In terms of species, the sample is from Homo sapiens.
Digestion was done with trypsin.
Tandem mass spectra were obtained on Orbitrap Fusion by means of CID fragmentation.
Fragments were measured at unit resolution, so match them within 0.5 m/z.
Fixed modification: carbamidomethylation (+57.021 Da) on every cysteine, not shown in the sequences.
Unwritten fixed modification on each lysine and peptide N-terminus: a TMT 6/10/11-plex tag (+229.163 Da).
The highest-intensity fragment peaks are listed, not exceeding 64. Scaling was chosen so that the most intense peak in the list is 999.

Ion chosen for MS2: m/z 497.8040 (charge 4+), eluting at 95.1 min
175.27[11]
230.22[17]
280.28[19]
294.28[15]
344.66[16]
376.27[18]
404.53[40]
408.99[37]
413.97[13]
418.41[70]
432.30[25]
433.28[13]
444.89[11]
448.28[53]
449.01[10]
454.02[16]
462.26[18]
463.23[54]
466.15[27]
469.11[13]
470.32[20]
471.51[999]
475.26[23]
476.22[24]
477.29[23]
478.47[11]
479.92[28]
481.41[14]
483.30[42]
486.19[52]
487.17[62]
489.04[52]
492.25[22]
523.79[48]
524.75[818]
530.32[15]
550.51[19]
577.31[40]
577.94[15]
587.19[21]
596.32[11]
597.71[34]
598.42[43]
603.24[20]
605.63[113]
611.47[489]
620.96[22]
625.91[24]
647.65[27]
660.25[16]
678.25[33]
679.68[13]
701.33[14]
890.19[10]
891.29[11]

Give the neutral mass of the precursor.
1987.187 Da, i.e. (m/z − 1.00728) × 4.

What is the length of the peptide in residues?
It has 10 residues.

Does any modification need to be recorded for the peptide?
No, nothing to report.

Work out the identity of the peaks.
471.51 = y5^2; 577.31 = y7^2 +PD; 418.41 = b3^2 +KTF; 524.75 = b5^2 +PD; 647.65 = b7^2 +FV; 605.63 = b9^3 +YK

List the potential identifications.
KTFPDFVYKR, probable

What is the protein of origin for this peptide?
Dihydropyrimidinase-related protein 4 (DPYSL4, O14531), residues 472 to 481.

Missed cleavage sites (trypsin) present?
Cleavage did not occur after K1 and K9; the total is 2.